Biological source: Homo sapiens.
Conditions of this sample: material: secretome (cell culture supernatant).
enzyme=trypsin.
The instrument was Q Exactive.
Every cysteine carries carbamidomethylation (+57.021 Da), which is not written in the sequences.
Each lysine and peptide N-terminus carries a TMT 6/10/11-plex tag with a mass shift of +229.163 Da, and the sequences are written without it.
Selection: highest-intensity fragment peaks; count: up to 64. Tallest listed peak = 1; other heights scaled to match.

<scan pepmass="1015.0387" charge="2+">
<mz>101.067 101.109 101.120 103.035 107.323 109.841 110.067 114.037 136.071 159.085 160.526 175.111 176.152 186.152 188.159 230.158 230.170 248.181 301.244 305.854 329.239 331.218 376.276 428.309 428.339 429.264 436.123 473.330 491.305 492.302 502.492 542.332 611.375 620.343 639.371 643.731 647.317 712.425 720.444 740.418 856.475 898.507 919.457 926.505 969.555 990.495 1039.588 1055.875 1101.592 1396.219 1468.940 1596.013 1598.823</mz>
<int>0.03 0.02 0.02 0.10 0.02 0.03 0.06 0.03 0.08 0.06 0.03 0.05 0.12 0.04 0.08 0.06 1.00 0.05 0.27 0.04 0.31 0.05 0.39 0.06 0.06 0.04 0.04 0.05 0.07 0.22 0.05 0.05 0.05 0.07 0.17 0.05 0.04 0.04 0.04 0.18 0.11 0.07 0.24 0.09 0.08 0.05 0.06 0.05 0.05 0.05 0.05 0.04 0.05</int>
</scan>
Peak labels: 376.276 y1; 491.305 y2; 620.343 y3; 919.457 y6; 990.495 y7; 329.239 b1; 492.302 b2; 639.371 b3; 740.418 b4; 926.505 b5; 1039.588 b6; 301.244 a1; 611.375 a3; 712.425 a4; 898.507 a5; 230.170 tag ion
Proposed peptides: {"VYFTWLAPSDEDK": 0.99}
Modified residues: only the fixed ones; Monoisotopic mass: 2028.0610 Da; Matched intensity: 62%; Bond coverage: 10 of 12; From protein: Beta-1,3-glucosyltransferase (B3GLCT, Q6Y288); Organism: Homo sapiens; Measured neutral mass: 2028.063 Da